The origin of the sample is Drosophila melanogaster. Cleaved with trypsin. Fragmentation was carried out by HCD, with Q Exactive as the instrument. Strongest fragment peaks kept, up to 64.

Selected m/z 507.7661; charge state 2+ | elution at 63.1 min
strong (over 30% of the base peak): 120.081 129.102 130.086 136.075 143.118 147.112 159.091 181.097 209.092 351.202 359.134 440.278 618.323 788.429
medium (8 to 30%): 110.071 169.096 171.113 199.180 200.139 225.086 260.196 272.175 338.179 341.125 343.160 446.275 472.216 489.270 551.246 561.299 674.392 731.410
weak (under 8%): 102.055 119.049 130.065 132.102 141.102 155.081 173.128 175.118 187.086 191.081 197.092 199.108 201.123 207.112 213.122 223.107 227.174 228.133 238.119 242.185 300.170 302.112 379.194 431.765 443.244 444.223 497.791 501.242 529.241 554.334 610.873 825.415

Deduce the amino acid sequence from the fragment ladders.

The precursor's neutral mass is 1013.518 Da, given m/z 507.7661 and charge 2+.

y ladder from the C-terminus, baseline water + proton = 19.018:
y1 147.112: +128.094 = K
y2 260.196: +113.084 = L/I
y3 446.275: +186.079 = W
y4 561.299: +115.024 = D
y5 618.323: +57.024 = G
y6 731.410: +113.087 = L/I
y7 788.429: +57.019 = G
Delta mass, final y ion to intact peptide (MH+): 226.10 = a gap consistent with E + P

Reading, N- to C-terminus: <gap 226.10>GLGDWLK (unresolved stretches are given as masses). Leu and Ile weigh the same, so both are written L.

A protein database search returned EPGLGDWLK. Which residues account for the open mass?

226.10 Da is EP, whose residues add up to 226.095.
Peptide mass: 1013.518 Da (calculated).

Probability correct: 99%
Peak identities: {"147.11": "y1", "260.20": "y2", "446.28": "y3", "561.30": "y4", "618.32": "y5", "731.41": "y6", "788.43": "y7", "443.24": "y8++", "129.10": "y1-H2O", "130.09": "y1-NH3", "242.19": "y2-H2O", "209.09": "b2-H2O", "379.19": "b4-H2O", "551.25": "b6-H2O", "102.06": "a1", "199.11": "a2", "228.13": "internal GLG", "343.16": "internal GLGD", "359.13": "internal GDW", "472.22": "internal LGDW", "159.09": "imm W"}